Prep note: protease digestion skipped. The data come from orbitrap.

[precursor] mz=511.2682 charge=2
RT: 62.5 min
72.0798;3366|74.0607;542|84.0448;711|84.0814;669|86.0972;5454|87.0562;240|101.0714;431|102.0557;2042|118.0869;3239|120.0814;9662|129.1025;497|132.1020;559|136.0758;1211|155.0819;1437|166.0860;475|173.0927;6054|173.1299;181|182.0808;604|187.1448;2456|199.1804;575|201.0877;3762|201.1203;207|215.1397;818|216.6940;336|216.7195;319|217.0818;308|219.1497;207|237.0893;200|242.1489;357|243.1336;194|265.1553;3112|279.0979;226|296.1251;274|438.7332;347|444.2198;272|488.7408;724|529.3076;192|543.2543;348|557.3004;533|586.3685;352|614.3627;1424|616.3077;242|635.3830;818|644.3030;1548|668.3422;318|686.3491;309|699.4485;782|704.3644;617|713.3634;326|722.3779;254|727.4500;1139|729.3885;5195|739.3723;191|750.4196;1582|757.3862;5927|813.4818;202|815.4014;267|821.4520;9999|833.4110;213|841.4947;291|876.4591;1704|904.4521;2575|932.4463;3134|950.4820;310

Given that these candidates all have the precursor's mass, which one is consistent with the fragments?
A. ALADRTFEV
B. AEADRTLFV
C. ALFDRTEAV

Choice B, AEADRTLFV. Ion matches (b and y): 3 for A, 11 for B and 5 for C.

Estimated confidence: high, 99%
Annotation:
ion	m/z
Imm-V	72.08
Imm-T	74.06
Imm-E-H2O	84.04
Imm-L/I	86.10
Imm-E	102.06
y1	118.09
Imm-F	120.08
a2	173.09
internal TL-CO	187.14
b2	201.09
internal TL	215.14
y2	265.16
b8-NH3++	444.22
b5	543.25
a6	616.31
y5	635.38
b6	644.30
a7	729.39
b7-H2O	739.37
y6	750.42
b7	757.39
y7	821.45
a8	876.46
b8	904.45
y8	950.48